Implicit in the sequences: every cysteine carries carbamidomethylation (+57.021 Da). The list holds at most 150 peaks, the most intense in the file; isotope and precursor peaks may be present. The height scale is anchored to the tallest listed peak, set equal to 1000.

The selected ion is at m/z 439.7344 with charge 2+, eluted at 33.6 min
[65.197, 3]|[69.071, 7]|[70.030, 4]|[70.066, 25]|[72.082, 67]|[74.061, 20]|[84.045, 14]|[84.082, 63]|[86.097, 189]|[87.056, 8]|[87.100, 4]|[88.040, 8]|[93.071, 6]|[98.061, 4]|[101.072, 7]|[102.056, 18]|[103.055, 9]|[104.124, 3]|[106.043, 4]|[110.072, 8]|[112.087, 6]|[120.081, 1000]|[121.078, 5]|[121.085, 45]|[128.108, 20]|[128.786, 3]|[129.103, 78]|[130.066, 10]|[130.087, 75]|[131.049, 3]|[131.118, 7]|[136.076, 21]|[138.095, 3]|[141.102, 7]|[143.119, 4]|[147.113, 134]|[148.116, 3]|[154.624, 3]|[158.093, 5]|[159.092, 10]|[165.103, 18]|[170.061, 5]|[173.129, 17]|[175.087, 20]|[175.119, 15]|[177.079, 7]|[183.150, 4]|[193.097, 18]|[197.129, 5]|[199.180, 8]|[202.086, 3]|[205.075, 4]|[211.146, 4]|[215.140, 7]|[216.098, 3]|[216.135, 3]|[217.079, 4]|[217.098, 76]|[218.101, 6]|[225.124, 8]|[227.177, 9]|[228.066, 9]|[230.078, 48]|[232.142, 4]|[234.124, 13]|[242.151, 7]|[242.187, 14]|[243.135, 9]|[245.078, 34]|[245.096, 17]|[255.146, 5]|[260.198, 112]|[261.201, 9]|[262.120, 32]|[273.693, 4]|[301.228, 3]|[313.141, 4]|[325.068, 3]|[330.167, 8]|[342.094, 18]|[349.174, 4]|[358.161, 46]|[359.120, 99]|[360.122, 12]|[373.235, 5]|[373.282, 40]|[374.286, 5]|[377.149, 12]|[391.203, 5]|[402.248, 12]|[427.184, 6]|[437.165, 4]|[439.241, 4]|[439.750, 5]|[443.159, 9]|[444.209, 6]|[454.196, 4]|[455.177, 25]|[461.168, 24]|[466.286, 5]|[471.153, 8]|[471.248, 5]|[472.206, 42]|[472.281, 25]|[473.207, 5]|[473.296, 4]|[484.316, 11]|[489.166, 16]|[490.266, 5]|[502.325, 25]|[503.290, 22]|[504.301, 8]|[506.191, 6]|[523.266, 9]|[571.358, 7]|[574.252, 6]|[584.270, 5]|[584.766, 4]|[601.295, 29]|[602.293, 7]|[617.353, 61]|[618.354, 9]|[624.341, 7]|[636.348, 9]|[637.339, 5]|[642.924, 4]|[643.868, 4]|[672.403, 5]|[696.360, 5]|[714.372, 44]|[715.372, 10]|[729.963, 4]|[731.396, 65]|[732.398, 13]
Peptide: FNDEILK (very strong, 99%)
Mods: none; Chemical formula: C40H63N9O13; Calculated monoisotopic mass: 877.4545 Da; Error: -0.3 ppm; Explained intensity: 74%; Species: Gibberella zeae; Residues whose order the peaks leave open: none
Ions assigned:
  84.05 immonium E-H2O
  84.08 immonium K-NH3
  86.10 immonium L/I
  87.06 immonium N
  87.10 immonium L/I iso1
  88.04 immonium D
  102.06 immonium E
  120.08 immonium F
  121.09 immonium F iso1
  129.10 y1-H2O+
  130.09 y1-NH3+
  147.11 y1+
  148.12 y1+ iso1
  199.18 int IL-CO
  215.14 int EI-CO
  225.12 int EI-H2O
  227.18 int IL
  230.08 int ND
  234.12 a2+
  242.19 y2-H2O+
  243.14 int EI
  245.08 int DE
  245.10 b2-NH3+
  260.20 y2+
  261.20 y2+ iso1
  262.12 b2+
  358.16 int DEI
  359.12 int NDE
  360.12 int NDE iso1
  373.28 y3+
  374.29 y3+ iso1
  377.15 b3+
  471.25 int DEIL
  472.21 int NDEI
  473.21 int NDEI iso1
  484.32 y4-H2O+
  489.17 b4-NH3+
  502.33 y4+
  506.19 b4+
  617.35 y5+
  618.35 y5+ iso1
  714.37 y6-NH3+
  715.37 y6-NH3+ iso1
  731.40 y6+
  732.40 y6+ iso1

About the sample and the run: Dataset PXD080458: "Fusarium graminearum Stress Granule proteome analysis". Taxon: Fusarium graminearum. Experimental condition: extract: stress granule-enriched fraction. The proteins underwent trypsin digestion. Mass spectrometer: Q Exactive.